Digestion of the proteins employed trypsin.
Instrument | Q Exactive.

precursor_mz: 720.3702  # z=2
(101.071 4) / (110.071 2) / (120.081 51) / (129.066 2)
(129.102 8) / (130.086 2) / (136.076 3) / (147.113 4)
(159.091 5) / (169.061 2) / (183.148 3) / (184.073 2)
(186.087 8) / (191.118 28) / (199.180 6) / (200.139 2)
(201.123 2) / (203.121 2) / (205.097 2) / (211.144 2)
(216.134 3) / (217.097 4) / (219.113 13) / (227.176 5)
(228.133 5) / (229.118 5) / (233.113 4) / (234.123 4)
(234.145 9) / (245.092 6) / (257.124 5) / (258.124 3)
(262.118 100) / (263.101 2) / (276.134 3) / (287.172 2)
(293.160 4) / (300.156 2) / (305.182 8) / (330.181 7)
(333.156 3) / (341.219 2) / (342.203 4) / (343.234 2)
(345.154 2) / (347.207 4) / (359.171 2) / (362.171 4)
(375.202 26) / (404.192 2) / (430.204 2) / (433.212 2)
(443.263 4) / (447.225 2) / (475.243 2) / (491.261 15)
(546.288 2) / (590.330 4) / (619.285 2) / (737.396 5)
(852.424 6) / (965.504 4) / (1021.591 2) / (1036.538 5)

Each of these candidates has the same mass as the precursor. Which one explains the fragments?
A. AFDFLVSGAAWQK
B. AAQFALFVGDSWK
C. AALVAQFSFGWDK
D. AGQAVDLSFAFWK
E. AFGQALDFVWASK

Final answer: E, AFGQALDFVWASK. Ion matches (b and y): 2 for A, 1 for B, 1 for C, 3 for D and 12 for E.

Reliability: firm, 99%
Ions assigned: 147.113 (y(1) +K); 234.145 (y(2) +S); 305.182 (y(3) +A); 491.261 (y(4) +W); 590.330 (y(5) +V); 737.396 (y(6) +F); 852.424 (y(7) +D); 965.504 (y(8) +L); 1036.538 (y(9) +A); 219.113 (b(2) +AF); 276.134 (b(3) +G); 404.192 (b(4) +Q); 129.102 (y(1)-H2O); 130.086 (y(1)-NH3); 216.134 (y(2)-H2O); 287.172 (y(3)-H2O); 258.124 (b(3)-H2O); 191.118 (a(2)); 257.124 (internal-GQA); 300.156 (internal-ALD); 333.156 (internal-FGQ); 345.154 (internal-WAS); 362.171 (internal-DFV); 447.225 (internal-ALDF); 101.071 (imm. Q); 120.081 (imm. F); 159.091 (imm. W)